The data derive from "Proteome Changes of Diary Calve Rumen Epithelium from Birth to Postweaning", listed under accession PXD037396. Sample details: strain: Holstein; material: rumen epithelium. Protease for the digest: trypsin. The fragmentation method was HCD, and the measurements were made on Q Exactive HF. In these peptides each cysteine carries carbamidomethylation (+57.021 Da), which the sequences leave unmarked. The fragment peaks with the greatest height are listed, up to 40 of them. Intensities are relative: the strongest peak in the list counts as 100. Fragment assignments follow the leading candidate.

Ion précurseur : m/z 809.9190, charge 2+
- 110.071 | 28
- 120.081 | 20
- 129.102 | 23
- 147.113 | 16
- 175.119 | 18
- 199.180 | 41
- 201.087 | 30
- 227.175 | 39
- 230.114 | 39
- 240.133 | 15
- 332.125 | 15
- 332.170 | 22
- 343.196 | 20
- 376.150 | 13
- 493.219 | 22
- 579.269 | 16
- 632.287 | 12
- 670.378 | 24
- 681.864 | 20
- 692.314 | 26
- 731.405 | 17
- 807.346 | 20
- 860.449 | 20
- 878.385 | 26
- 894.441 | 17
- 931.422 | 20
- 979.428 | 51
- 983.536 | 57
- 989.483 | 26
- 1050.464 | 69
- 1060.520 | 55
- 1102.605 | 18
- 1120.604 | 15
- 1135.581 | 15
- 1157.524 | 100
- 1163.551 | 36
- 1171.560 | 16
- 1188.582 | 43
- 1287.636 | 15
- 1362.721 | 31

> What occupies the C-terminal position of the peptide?
K = lysine.

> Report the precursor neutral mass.
Subtract 1.00728 from the m/z and multiply the result by 2: 1617.823 Da.

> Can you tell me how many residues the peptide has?
14 residues long.

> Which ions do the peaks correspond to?
129.102 y1-H2O, 147.113 y1, 199.180 a2, 227.175 b2, 343.196 LTQ internal, 493.219 y3, 692.314 y5, 807.346 y6, 878.385 y7, 979.428 y8, 1050.464 y9, 1163.551 y10

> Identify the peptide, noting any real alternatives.
1. ILTQLATADAQCWK: confident

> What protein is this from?
Dipeptidyl peptidase 3 (DPP3, A0AAA9T7D8), residues 734 to 747.

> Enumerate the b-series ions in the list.
b2.

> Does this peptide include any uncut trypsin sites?
The peptide contains none.